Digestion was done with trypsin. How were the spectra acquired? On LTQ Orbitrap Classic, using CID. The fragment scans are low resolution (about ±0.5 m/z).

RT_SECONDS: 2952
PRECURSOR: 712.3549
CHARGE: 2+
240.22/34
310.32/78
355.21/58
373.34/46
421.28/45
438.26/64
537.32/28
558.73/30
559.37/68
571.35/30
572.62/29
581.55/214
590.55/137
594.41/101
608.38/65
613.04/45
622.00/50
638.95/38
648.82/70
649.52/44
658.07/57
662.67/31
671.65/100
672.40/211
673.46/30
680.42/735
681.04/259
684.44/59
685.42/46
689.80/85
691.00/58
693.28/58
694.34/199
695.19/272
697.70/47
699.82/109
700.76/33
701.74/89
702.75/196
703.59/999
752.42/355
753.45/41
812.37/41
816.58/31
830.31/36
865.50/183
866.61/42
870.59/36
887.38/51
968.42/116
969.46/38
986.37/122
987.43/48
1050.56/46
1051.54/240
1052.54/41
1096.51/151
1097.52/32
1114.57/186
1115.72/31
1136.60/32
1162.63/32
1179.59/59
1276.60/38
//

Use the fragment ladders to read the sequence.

The neutral mass is 1422.695 Da for the 2+ precursor at m/z 712.3549.

The y ions, taken from the C-terminus, build up from water plus a proton (19.018):
y2 310.32: +291.30 = a gap that could be K/Q + Y
y3 438.26: +127.94 = K/Q
y4 537.32: +99.06 = V
y5 594.41: +57.09 = G
y6 695.19: +100.78 = T
y7 752.42: +57.23 = G
y8 865.50: +113.08 = L/I
y9 1051.54: +186.04 = W
y10 1179.59: +128.05 = K/Q
y11 1276.60: +97.01 = P
Interval from the last y ion to the full peptide (MH+): 147.10 = a gap consistent with F, or M(+15.99)

Series: b; read from: N-terminus; start: a proton (1.007):
b? 373.34: +372.33 = a gap consistent with W + W
b? 559.37: +186.03 = W
b? 672.40: +113.03 = L/I
b? 830.31: +157.91 = a gap that could be A + S, or G + T
b? 887.38: +57.07 = G
b? 986.37: +98.99 = V
b? 1114.57: +128.20 = K/Q
Step from the final b ion to the whole peptide (MH+ - H2O): 291.12 = a gap that could be K/Q + Y

So far the sequence reads <gap 147.10>P(K/Q)WLGTGV(K/Q)<gap 291.30>, with masses in place of the unread parts. Any L could be I.

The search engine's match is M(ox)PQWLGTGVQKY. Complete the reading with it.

- M(ox): calculated 147.035, observed 147.10
- KY: calculated 291.158, observed 291.30
Total: 1422.697 Da calculated, 1422.695 Da from the precursor.

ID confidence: 0.99
Ion assignments: y2 310.32, y3 438.26, y4 537.32, y5 594.41, y6 695.19, y7 752.42, y8 865.50, y9 1051.54, y10 1179.59, y10^2 590.55, y11 1276.60, y11^2 638.95, b3 373.34, b4 559.37, b5 672.40, b7 830.31, b8 887.38, b9 986.37, b10 1114.57, y3-17 421.28, y10-17 1162.63, y10-18^2 581.55, b3-18 355.21, b7-18 812.37, b9-18 968.42, b10-18 1096.51, prec-18^2 703.59, b5 M+1 673.46, y7 M+1 753.45, y8 M+1 866.61, b9 M+1 987.43, y9 M+1 1052.54, b10 M+1 1115.72